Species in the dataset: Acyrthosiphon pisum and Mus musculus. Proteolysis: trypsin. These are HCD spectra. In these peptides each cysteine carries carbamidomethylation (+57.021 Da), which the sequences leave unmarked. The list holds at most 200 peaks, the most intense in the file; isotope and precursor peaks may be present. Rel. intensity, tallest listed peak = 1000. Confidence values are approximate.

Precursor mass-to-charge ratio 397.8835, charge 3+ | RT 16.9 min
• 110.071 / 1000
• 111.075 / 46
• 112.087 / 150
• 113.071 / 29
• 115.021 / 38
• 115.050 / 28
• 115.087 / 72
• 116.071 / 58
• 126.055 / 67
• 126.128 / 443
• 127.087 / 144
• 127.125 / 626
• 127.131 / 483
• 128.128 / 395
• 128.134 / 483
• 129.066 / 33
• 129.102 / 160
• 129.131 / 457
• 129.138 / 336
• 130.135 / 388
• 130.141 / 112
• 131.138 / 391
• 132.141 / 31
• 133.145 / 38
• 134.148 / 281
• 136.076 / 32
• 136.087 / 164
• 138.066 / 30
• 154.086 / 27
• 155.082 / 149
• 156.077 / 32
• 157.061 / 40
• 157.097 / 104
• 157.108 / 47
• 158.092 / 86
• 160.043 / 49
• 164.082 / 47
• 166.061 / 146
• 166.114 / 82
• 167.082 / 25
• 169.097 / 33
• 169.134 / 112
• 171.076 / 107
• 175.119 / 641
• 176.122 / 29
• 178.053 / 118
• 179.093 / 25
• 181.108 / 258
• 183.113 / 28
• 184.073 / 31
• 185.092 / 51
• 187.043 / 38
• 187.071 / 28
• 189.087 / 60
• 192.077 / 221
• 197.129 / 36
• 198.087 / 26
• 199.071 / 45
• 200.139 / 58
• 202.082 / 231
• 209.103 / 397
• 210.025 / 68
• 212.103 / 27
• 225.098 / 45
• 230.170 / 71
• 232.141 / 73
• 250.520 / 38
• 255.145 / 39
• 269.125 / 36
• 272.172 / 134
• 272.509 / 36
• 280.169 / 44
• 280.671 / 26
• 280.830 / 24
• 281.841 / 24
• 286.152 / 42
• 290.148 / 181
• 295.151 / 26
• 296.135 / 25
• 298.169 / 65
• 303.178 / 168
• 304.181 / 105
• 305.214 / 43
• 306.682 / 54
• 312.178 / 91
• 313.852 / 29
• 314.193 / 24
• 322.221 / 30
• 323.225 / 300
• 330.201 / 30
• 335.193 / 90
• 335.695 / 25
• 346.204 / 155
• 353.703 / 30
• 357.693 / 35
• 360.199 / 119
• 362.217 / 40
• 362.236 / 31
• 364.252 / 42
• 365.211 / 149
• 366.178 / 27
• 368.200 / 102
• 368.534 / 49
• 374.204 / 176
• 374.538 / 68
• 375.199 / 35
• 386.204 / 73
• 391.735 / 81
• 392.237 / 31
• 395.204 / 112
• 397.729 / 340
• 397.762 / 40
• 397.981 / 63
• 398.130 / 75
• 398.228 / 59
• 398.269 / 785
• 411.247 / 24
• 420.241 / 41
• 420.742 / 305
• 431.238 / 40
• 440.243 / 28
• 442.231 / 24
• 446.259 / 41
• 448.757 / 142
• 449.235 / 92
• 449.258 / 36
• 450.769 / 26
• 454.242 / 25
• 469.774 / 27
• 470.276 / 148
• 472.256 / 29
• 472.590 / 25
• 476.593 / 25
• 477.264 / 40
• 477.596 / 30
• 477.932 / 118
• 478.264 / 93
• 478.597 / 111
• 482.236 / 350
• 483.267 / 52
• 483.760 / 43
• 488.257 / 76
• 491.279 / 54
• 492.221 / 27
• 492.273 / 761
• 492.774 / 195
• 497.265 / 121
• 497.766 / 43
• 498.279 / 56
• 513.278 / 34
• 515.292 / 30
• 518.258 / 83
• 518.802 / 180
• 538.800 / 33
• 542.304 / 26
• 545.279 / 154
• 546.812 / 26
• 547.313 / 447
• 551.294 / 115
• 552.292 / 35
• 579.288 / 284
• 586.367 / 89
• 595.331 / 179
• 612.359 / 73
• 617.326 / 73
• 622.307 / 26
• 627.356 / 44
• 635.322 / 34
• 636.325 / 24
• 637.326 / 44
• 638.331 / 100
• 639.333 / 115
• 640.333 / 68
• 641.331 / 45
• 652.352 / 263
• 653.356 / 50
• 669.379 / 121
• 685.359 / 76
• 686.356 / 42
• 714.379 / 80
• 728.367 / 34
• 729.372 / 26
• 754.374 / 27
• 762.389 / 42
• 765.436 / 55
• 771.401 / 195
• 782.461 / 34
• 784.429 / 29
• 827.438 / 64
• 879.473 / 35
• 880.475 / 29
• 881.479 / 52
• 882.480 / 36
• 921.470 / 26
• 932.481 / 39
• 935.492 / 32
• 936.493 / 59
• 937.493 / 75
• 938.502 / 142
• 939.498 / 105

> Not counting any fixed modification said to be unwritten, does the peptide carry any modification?
No reportable modification.

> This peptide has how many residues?
Residue count: 11.

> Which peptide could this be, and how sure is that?
1. AHSNLGPSRPR (confidence 0.99)

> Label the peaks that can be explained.
imm. H 110.071; y9++ 492.273; y1 175.119; b2 209.103; y6-NH3 652.352; a2 181.108; y9++ iso1 492.774; y5-NH3 595.331; y10+++ 374.204; imm. R-NH3 112.087; y8++ 448.757; y2 272.172; y6 669.379; y6++ 335.193; y1-NH3 158.092; y7++ 391.735; y5 612.359; y10+++ iso1 374.538; y5-NH3++ 298.169; y4-NH3 498.279; y7-NH3 765.436; y5++ 306.682; y9-H2O++ 483.267; y6-NH3 iso1 653.356; y1-H2O 157.108; imm. H iso1 111.075; y9-NH3++ 483.760; y2-NH3 255.145; y8++ iso1 449.258; y8-NH3 879.473; y7 782.461; y7++ iso1 392.237; y1 iso1 176.122; y8-NH3 iso1 880.475; y8-NH3++ 440.243; b3 296.135; y6++ iso1 335.695; y3-NH3 411.247